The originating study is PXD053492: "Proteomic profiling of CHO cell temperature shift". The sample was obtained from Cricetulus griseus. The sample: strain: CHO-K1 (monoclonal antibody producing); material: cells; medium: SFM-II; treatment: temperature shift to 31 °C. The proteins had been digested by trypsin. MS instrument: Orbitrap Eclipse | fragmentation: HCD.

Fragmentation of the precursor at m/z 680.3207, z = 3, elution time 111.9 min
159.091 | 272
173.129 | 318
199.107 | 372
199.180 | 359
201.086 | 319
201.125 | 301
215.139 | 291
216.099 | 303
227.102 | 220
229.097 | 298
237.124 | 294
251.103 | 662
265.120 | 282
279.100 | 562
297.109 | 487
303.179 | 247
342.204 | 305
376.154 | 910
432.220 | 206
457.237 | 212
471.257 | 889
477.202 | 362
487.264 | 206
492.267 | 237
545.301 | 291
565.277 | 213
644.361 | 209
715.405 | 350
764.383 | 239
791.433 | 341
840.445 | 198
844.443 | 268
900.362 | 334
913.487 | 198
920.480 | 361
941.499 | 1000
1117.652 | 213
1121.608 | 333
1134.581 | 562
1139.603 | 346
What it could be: {"DYVC(+57.02)SQFPTPEAVLEGAR": "firm"}
Precursor mass error: -3.1 ppm | Intensity explained: 42% | From protein: Transcription elongation factor SPT6 (Supt6h, G3IGH6) | Species: Cricetulus griseus | Measured neutral mass: 2037.940 Da | Residues whose order the peaks leave open: D1-Y2, V3-F7, P8-T9, G16-R18
Ions assigned: y3 (303.18) | y4 (432.22) | y5 (545.30) | y6 (644.36) | y7 (715.41) | y8 (844.44) | y9 (941.50) | y9²⁺ (471.26) | y11 (1139.60) | b2 (279.10) | b7 (900.36) | y11-H2O (1121.61) | a2 (251.10) | internal VLE (342.20)